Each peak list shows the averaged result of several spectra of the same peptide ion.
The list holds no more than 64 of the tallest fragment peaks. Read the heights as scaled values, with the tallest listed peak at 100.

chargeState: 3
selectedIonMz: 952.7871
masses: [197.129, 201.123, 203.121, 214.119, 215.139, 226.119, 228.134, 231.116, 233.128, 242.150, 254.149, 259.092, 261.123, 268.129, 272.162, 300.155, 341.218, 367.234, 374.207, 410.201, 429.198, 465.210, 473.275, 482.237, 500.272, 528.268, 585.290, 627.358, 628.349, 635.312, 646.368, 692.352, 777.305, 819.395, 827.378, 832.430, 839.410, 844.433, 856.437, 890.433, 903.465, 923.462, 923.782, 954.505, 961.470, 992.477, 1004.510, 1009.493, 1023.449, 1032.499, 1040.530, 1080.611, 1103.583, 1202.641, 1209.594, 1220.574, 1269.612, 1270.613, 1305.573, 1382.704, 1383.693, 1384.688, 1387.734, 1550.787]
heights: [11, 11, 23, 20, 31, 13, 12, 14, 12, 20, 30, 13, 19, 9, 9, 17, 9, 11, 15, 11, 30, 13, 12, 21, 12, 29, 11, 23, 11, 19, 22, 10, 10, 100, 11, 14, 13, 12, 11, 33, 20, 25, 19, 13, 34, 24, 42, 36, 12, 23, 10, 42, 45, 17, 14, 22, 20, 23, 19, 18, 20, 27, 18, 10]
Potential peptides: {"PSTSMSADGPFN[Deamidated]LYNAVVTAADKASANR": "probable, 85%"}
PTMs: deamidation on N12
Monoisotopic mass: 2855.3396 Da
Matched intensity: 18%
Bonds covered: 9 of 27
Taxon: Escherichia coli
Order taken from the database: P1-D8, G9-L13, N15-A16, A21-D22, K23-R28
Peak labels:
m/z 268.129: b3-H2O
m/z 628.349: y6-H2O
m/z 646.368: y6
m/z 777.305: b8
m/z 832.430: y8
m/z 903.465: y9
m/z 1004.510: y10
m/z 1040.530: y20++
m/z 1103.583: y11
m/z 1202.641: y12
m/z 1387.734: y14
m/z 1550.787: y15

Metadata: The sample analysed here came from Escherichia coli. Fragmented using HCD.